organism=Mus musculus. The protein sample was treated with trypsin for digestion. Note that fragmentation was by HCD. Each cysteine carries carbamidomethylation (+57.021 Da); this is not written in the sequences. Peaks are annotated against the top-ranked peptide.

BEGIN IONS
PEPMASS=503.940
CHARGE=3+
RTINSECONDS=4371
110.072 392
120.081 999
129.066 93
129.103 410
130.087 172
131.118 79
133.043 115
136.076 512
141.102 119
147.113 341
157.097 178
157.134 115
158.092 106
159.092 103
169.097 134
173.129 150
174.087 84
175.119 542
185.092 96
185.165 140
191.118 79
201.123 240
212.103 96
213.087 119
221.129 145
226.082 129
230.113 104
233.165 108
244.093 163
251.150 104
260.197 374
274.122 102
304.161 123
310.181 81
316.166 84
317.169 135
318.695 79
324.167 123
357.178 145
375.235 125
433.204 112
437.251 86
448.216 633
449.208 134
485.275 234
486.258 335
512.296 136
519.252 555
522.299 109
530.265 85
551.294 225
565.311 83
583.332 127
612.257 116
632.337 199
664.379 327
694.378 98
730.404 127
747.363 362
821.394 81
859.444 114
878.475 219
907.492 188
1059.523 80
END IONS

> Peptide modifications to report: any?
No reportable modification.

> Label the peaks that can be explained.
175.119 -> y(1); 304.161 -> y(2); 448.216 -> y(4); 519.252 -> y(5); 632.337 -> y(6); 747.363 -> y(7); 324.167 -> b(3); 437.251 -> b(4); 551.294 -> b(5); 664.379 -> b(6); 878.475 -> b(8); 158.092 -> y(1)-NH3; 169.097 -> b(2)-H2O; 357.178 -> int DLAG; 110.072 -> imm H

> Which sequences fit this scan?
VSHLNLVDLAGSER - near certain

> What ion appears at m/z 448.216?
At m/z 448.216: y(4), corresponding to the last 4 residues (GSER), charge 1+.